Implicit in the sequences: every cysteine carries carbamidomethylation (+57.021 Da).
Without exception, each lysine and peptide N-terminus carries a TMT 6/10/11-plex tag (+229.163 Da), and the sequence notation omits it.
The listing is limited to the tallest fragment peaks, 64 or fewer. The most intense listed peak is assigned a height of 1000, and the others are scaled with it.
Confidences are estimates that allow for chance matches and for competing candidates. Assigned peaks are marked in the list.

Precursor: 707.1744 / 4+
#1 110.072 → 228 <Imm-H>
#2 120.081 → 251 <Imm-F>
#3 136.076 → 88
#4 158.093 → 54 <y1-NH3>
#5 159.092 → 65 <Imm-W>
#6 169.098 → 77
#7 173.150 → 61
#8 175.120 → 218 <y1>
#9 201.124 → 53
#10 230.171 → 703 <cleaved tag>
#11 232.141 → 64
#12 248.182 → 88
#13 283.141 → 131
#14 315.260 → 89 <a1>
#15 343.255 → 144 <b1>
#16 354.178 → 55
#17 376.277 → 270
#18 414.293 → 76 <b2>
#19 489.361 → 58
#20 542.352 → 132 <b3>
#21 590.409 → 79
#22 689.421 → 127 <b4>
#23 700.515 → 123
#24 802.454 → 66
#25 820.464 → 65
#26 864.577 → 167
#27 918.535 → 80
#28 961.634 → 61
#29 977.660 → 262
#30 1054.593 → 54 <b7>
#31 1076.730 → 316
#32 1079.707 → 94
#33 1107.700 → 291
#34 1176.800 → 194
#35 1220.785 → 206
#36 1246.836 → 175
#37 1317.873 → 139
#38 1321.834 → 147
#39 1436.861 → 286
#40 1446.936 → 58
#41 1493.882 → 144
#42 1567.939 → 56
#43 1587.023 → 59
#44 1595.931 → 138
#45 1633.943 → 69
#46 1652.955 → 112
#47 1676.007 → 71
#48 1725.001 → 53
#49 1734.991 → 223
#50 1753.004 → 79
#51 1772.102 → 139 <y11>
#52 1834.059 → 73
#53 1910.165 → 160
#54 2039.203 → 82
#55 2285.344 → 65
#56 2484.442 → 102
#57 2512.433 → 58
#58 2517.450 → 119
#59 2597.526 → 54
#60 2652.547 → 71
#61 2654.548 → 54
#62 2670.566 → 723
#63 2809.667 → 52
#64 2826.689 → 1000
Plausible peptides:
1. LAQFVEHWKELKQLAAAR 90%
Formula: C123[13C]12H216N31[15N]3O31
Mass error: +0.0 ppm
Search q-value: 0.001
Protein: Spectrin alpha chain, non-erythrocytic 1 (SPTAN1, Q13813)
Organism: Homo sapiens

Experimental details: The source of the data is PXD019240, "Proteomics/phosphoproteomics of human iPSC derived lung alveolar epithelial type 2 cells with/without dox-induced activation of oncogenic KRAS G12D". The biological material was derived from Homo sapiens. Sample conditions: strain: iPSC line with NKX2-1 GFP and SFTPC tdTomato reporters; material: iPSC-derived alveolar epithelial type 2 cells; genotype: doxycycline-inducible KRAS G12D in AAVS1; extract: whole proteome; tmt mix: doxycycline vs vehicle. The sample was digested using trypsin. Instrument | Q Exactive HF-X. Multiply charged fragments may be listed at their singly charged m/z, since the data were charge-deconvoluted.